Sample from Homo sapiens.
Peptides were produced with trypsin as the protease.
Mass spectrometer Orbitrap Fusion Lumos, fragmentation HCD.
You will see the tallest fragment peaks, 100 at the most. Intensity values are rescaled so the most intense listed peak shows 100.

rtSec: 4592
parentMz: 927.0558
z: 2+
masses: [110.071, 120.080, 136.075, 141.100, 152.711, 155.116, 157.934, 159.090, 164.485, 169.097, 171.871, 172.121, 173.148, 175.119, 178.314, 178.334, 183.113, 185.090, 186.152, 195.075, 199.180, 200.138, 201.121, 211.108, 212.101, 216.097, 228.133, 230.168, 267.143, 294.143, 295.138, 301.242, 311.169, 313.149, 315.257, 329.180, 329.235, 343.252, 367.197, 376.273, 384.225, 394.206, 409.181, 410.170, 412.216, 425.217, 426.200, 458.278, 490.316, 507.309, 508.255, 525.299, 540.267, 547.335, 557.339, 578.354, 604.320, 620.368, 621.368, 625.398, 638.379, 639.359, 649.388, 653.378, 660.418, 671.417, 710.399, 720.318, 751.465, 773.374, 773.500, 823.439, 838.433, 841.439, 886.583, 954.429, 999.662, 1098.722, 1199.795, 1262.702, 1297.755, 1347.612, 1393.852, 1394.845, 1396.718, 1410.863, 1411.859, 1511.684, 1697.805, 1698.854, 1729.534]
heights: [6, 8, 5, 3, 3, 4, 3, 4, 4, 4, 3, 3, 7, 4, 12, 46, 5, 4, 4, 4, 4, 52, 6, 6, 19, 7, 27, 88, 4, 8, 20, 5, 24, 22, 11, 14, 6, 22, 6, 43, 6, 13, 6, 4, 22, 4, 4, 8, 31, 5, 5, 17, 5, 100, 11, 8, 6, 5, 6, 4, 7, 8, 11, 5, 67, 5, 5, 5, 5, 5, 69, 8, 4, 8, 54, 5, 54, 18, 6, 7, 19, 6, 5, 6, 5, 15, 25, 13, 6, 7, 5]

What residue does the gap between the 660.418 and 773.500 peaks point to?
The two peaks differ by 113.082; this matches leucine or isoleucine (L/I), residue mass 113.084.

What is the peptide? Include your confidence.
* NLTNPNTVIILIGNK(tmt), 99%

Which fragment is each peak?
{"y1+": 376.273, "y2+": 490.316, "y3+": 547.335, "y4+": 660.418, "y5+": 773.500, "y6+": 886.583, "y7+": 999.662, "y8+": 1098.722, "y9+": 1199.795, "y11+": 1410.863, "b2+": 228.133, "b3+": 329.180, "b5+": 540.267, "y11-NH3+": 1393.852, "b2-NH3+": 211.108, "b3-H2O+": 311.169, "b4-H2O+": 425.217, "b4-NH3+": 426.200, "a2+": 200.138, "internal-TV-H2O": 183.113, "internal-TV": 201.121, "internal-NP": 212.101, "internal-TN": 216.097, "internal-TNP-H2O": 295.138, "internal-TNP": 313.149, "internal-PNTV": 412.216, "internal-PNTVI": 525.299, "internal-PNTVII": 638.379, "intact tag": 230.168, "y11-NH3+ isotope": 1394.845, "y11+ isotope": 1411.859}

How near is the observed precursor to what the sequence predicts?
Calculated m/z 927.0565 implies an error of -0.8 ppm.